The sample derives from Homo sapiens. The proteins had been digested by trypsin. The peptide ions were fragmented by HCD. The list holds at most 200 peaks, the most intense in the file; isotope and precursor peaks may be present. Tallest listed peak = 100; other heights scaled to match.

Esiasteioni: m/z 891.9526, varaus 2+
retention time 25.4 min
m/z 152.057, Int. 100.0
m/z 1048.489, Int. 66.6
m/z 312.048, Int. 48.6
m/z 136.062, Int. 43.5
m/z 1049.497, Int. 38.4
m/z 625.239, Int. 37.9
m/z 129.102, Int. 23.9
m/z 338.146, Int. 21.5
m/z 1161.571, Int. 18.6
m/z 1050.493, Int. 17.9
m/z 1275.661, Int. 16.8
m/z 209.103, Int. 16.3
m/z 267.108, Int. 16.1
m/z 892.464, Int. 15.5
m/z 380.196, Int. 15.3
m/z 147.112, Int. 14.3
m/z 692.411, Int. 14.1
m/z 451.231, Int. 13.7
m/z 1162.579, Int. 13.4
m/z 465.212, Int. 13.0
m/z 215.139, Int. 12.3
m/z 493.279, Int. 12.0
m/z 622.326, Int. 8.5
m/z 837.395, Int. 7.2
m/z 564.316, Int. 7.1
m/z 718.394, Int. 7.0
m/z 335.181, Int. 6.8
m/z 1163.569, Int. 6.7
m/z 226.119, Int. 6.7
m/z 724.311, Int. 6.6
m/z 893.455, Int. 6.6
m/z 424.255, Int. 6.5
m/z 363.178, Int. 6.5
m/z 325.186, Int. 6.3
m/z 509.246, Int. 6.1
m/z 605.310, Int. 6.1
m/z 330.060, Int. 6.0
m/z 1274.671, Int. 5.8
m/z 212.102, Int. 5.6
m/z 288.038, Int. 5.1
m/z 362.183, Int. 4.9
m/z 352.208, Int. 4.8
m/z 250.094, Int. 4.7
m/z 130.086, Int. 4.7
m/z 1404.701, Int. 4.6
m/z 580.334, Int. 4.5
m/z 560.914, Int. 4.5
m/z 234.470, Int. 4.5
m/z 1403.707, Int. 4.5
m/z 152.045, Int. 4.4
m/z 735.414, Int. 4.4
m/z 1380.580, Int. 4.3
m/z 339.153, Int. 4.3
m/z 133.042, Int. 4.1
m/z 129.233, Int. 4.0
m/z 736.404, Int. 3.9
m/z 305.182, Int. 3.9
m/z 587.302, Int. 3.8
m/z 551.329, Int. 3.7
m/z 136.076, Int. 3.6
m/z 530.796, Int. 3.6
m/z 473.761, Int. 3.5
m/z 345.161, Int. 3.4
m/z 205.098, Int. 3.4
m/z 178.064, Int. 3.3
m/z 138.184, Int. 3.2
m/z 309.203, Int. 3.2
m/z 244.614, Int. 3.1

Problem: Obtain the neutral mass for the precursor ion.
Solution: 1781.891 Da. Working: subtract the proton mass 1.00728 from the m/z, then multiply by 2.

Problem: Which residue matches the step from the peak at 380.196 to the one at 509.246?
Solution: The match is glutamate (E): gap 129.050, residue mass 129.043.

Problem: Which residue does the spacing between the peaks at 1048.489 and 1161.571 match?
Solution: The separation is 113.082, consistent with leucine or isoleucine (L/I) at residue mass 113.084.

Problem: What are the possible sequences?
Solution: [Carbamyl]-KAHEILPNLVC[Carbamidomethyl]C[Carbamidomethyl]SAK, probability 0.99

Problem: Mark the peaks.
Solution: y9 at 1048.489 | y9 iso1 at 1049.497 | y5 at 625.239 | y1-H2O at 129.102 | internal AHE at 338.146 | y10 at 1161.571 | y9 iso2 at 1050.493 | b3 at 380.196 | y1 at 147.112 | internal AHEI at 451.231 | y10 iso1 at 1162.579 | y4 at 465.212 | internal HEIL at 493.279 | b5 at 622.326 | y7 at 837.395 | b6-NH3 at 718.394 | b2-NH3 at 226.119 | y6 at 724.311 | internal PNLV at 424.255 | b3-NH3 at 363.178 | internal LPN at 325.186 | b4 at 509.246 | b5-NH3 at 605.310 | y11 at 1274.671 | a3 at 352.208 | y1-NH3 at 130.086 | y12 iso1 at 1404.701 | y12 at 1403.707 | b6 at 735.414 | immonium C(cam) at 133.042 | y3 at 305.182 | b8 2+ at 473.761